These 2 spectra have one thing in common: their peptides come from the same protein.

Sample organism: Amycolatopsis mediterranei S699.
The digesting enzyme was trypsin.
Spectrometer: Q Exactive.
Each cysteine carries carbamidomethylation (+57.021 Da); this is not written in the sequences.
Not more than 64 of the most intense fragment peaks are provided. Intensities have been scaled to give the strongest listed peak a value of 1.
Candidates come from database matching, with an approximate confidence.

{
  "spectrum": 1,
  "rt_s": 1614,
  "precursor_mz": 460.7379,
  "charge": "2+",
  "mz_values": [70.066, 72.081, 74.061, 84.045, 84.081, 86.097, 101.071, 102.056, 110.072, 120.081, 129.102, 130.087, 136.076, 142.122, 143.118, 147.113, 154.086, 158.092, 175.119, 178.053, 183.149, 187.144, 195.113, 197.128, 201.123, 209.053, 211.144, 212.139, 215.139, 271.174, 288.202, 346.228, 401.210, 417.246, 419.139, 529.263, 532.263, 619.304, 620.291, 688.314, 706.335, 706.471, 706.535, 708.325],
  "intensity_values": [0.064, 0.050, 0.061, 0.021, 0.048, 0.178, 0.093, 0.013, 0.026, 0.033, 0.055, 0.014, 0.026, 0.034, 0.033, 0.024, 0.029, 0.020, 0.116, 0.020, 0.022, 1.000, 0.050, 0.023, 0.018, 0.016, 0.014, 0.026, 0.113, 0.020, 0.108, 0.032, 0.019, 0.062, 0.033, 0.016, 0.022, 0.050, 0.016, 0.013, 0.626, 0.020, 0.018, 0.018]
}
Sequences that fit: {"TISSDEIR": "99%"}
Peak assignments:
187.144 → a2
706.335 → y6
86.097 → imm(L/I)
175.119 → y1
215.139 → b2
288.202 → y2
417.246 → y3
74.061 → a1
619.304 → y5
419.139 → int. SSDE
197.128 → b2-H2O
84.045 → imm(E-H2O)
158.092 → y1-NH3
271.174 → y2-NH3
401.210 → y7-H2O++
201.123 → int. IS
102.056 → imm(E)

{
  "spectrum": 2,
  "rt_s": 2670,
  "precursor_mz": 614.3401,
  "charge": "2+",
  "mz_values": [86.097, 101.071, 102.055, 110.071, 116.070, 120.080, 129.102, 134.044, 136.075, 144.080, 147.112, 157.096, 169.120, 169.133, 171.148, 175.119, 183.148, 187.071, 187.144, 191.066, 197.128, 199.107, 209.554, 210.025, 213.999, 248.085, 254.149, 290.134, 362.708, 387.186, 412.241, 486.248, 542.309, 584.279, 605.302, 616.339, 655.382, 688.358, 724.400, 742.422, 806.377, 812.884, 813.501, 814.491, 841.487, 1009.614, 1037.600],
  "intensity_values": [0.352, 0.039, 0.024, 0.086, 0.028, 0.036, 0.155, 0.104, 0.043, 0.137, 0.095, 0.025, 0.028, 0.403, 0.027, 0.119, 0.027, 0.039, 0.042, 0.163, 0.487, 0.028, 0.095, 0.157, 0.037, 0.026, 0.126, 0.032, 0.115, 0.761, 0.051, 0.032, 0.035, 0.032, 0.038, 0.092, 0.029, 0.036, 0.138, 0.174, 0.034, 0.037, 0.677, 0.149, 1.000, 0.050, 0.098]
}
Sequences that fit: {"RTGQVLSVPVGD": "99%"}
Peak assignments:
841.487 → b8
387.186 → y4
197.128 → int. VP
169.133 → int. VP-CO
86.097 → imm(L/I)
742.422 → b7
191.066 → y2
129.102 → int. VG-CO
724.400 → b7-H2O
254.149 → int. PVG
362.708 → b7-H2O++
134.044 → y1
1037.600 → b10
412.241 → b8-H2O++
1009.614 → a10
101.071 → imm(Q)
542.309 → b5
290.134 → y3
486.248 → y5
655.382 → b6
157.096 → int. VG

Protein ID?
ATP synthase subunit alpha (atpA, A0A9R0P570).

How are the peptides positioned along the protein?
TISSDEIR (5-12), RTGQVLSVPVGD (93-104).

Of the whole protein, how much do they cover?
That is 20 of 546 residues, so 4%.